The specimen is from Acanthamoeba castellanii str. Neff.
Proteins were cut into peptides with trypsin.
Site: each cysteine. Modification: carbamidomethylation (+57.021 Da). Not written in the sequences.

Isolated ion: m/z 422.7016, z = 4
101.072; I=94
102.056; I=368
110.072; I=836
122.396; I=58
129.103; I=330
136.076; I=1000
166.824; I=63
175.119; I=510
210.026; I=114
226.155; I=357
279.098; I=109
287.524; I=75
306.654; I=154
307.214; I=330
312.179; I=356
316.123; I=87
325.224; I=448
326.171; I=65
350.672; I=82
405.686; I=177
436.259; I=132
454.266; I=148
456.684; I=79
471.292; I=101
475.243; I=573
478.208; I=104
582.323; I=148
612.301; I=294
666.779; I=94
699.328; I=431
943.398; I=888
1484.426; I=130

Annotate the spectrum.
m/z 175.119: y1 +R
m/z 312.179: y2 +H
m/z 475.243: y3 +Y
m/z 612.301: y4 +H
m/z 306.654: y4²⁺
m/z 699.328: y5 +S
m/z 943.398: y7 +DE
m/z 226.155: b2 +KP
m/z 325.224: b3 +V
m/z 454.266: b4 +E
m/z 582.323: b5 +Q
m/z 405.686: y6-H2O²⁺
m/z 307.214: b3-H2O
m/z 436.259: b4-H2O
m/z 279.098: internal YD
m/z 326.171: internal PVE
m/z 101.072: imm(Q)
m/z 102.056: imm(E)
m/z 110.072: imm(H)
m/z 136.076: imm(Y)

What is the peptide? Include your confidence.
{"KPVEQYDESHYHR": "near certain"}

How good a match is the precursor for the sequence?
Expected m/z 422.7010; deviation +1.3 ppm.

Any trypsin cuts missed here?
It has none.